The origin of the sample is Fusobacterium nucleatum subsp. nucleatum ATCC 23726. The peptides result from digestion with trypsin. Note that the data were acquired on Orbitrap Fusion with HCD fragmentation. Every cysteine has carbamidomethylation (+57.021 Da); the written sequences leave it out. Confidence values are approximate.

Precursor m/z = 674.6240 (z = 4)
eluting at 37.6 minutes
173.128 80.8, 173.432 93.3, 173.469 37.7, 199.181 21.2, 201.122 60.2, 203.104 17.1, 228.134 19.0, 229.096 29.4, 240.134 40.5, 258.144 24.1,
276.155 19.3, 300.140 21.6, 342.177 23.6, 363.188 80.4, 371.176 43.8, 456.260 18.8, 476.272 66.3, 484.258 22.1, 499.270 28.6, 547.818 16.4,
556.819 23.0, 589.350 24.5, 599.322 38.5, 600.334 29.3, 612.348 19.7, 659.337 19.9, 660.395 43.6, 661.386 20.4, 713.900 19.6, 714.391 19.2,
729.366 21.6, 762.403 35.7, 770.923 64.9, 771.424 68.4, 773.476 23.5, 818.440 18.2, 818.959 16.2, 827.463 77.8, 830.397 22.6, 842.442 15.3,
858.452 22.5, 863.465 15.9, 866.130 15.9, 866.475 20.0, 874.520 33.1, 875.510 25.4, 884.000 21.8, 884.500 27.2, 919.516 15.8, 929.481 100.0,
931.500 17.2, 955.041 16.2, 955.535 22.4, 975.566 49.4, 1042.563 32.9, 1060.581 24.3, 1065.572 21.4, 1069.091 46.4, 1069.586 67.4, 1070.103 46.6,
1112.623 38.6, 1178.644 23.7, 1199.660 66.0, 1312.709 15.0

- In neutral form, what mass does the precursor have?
  2694.467 Da = 4 × (m/z − 1.00728).

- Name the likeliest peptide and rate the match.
  VTTEKPMAAILNNLSHTTIAILSEK, confident

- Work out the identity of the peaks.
  929.481 = b9+; 173.128 = a2+; 363.188 = y3+; 827.463 = y15++; 771.424 = y14++ M+1; 1069.586 = y20++ M+1; 476.272 = y4+; 1199.660 = y11+; 770.923 = y14++; 201.122 = b2+; 975.566 = y9+; 1069.091 = y20++; 371.176 = int(PMAA); 660.395 = y6+; 1112.623 = y10+; 762.403 = y14-NH3++; 874.520 = y8+; 1042.563 = b10+; 600.334 = y11++; 884.500 = y16++ M+1; 589.350 = y5+; 1060.581 = y20-NH3++; 258.144 = y2-H2O+; 342.177 = int(LNN); 773.476 = y7+; 556.819 = y10++; 858.452 = b8+; 955.535 = y18++ M+1; 484.258 = int(PMAAI); 884.000 = y16++; 300.140 = int(PMA); 713.900 = y13++; 276.155 = y2+; 228.134 = int(LN); 203.104 = int(TT); 547.818 = y10-H2O++; 955.041 = y18++; 818.959 = y15-NH3++; 866.130 = y24+++; 919.516 = y17++